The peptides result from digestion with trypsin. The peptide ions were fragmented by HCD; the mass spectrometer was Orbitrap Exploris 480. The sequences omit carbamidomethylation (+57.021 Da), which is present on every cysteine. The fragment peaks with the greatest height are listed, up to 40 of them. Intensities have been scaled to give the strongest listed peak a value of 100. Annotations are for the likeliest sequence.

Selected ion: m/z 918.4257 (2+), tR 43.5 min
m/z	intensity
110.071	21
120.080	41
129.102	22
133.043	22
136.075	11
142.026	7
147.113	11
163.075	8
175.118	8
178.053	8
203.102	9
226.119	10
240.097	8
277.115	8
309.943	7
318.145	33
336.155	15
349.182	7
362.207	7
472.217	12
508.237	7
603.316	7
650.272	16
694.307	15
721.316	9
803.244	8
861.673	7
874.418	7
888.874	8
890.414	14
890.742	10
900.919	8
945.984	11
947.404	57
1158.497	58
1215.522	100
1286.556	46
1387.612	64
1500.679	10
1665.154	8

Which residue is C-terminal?
Arginine, written R.

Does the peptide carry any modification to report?
No reportable modification.

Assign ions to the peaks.
175.118 (y(1) +R) | 349.182 (y(3) +SS) | 650.272 (y(6) +GED) | 721.316 (y(7) +A) | 947.404 (y(9) +PE) | 1158.497 (y(11) +PN) | 1215.522 (y(12) +G) | 1286.556 (y(13) +A) | 1387.612 (y(14) +T) | 694.307 (y(14)^2+) | 1500.679 (y(15) +I) | 336.155 (b(3) +TSF) | 318.145 (b(3)-H2O) | 603.316 (b(6)-H2O) | 226.119 (internal AGP) | 362.207 (internal FIT) | 120.080 (F immonium)

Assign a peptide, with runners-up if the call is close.
TSFITAGPNPEAGEDSSR
Estimated confidence: confident, 99%
Competing matches: none